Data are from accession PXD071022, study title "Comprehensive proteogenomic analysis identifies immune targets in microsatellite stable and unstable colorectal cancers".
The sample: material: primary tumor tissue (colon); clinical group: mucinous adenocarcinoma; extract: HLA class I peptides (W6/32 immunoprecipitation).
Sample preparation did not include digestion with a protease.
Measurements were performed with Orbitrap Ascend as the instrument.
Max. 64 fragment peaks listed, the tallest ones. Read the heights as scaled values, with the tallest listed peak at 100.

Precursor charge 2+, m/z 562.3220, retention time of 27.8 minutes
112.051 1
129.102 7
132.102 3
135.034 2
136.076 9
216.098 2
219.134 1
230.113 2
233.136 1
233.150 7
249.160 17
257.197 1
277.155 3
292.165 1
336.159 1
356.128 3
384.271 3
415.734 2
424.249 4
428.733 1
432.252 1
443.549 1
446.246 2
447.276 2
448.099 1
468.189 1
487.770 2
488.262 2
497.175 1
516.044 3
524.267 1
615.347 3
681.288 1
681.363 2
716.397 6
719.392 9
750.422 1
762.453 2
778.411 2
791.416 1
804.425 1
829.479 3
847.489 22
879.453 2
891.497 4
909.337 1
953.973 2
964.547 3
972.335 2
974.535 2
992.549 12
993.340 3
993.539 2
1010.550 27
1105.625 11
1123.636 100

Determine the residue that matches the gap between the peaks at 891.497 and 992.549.
With a residue mass of 101.048, threonine (T) matches the gap of 101.052.

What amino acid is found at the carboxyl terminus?
Leucine or isoleucine (L/I)

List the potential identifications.
LYKKTQETL
Estimated probability: 0.99

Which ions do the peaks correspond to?
y1 = 132.10 | imm. Y = 136.08 | internal TQ = 230.11 | y2 = 233.15 | a2 = 249.16 | internal KK = 257.20 | b2 = 277.16 | internal YK = 292.17 | y7-NH3++ = 415.73 | y7++ = 424.25 | b7++ = 446.25 | b8-H2O++ = 487.77 | b8-NH3++ = 488.26 | y6 = 719.39 | b6 = 762.45 | y7-H2O = 829.48 | y7 = 847.49 | b7 = 891.50 | a8 = 964.55 | b8-H2O = 974.54 | b8 = 992.55 | y8 = 1010.55 | precursor = 1123.64

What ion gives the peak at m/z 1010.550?
At m/z 1010.550 the ion is y8, which denotes the last 8 residues (YKKTQETL), charge 1+.